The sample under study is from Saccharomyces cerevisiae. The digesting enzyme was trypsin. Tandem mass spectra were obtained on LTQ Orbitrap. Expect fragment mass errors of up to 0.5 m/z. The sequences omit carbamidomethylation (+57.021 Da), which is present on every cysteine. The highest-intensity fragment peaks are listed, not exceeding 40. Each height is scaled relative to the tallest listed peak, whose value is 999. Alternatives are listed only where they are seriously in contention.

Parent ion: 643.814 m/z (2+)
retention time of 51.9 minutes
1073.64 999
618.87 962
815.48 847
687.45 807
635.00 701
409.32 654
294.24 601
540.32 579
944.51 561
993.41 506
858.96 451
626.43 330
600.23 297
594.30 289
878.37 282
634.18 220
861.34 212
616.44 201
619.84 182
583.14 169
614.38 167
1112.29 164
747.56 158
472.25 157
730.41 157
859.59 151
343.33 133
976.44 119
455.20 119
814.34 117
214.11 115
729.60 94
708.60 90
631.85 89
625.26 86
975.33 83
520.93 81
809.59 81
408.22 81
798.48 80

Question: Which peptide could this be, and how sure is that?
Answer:
* VNEEQFMDLR[Label:13C(6)]: firm

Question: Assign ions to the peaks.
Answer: y8+ (1073.64), y6+ (815.48), y5+ (687.45), p-H2O++ (635.00), y3+ (409.32), y2+ (294.24), y4+ (540.32), y7+ (944.51), b8+ (993.41), b5+ (600.23), y9++ (594.30), b7+ (878.37), b7-NH3+ (861.34), b4+ (472.25), b6-NH3+ (730.41), b3+ (343.33), b8-NH3+ (976.44), b4-NH3+ (455.20), b2+ (214.11), y6++ (408.22), y6-NH3+ (798.48)

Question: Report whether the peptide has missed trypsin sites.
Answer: No site was missed.

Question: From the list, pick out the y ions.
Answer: y2, y3, y4, y5, y6, y7, y8 and y9.

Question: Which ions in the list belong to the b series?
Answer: b2, b3, b4, b5, b7 and b8.

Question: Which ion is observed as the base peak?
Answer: m/z 1073.64 is y8+: the last 8 residues (EEQFMDLR), charge 1+.